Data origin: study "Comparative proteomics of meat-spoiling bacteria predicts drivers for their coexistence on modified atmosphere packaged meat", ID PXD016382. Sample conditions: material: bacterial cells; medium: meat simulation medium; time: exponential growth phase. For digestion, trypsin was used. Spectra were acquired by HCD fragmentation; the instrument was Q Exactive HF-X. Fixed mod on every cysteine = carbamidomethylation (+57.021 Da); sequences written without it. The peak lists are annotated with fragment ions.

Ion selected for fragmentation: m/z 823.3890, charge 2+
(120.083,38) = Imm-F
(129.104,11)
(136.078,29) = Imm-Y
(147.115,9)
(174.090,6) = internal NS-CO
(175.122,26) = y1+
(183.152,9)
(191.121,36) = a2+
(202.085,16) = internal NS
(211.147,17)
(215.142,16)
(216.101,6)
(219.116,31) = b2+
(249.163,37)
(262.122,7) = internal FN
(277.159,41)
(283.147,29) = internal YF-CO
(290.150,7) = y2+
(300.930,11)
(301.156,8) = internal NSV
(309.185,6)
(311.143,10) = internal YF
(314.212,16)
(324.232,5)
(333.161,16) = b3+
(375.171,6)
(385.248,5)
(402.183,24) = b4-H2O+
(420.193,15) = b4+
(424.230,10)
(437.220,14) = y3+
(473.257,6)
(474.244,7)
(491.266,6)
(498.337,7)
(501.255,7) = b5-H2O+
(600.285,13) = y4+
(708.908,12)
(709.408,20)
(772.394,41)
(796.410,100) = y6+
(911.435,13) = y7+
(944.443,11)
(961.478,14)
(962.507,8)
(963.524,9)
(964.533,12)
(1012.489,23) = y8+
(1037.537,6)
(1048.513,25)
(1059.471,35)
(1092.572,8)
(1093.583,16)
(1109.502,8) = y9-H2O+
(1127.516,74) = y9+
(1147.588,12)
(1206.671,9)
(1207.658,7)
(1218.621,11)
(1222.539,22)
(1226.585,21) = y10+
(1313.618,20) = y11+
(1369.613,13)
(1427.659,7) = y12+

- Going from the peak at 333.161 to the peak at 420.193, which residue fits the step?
  Delta = 87.032; match: serine (S) (residue mass 87.032).

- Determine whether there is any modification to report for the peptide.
  None.

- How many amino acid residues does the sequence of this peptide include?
  Residue count: 14.

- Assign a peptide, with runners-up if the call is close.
  AFNSVDTDPVYFDR 99%

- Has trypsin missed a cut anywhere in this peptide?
  No missed cleavages.

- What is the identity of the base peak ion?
  The ion y6+ gives the peak at m/z 796.410; it corresponds to the last 6 residues (PVYFDR), charge 1+.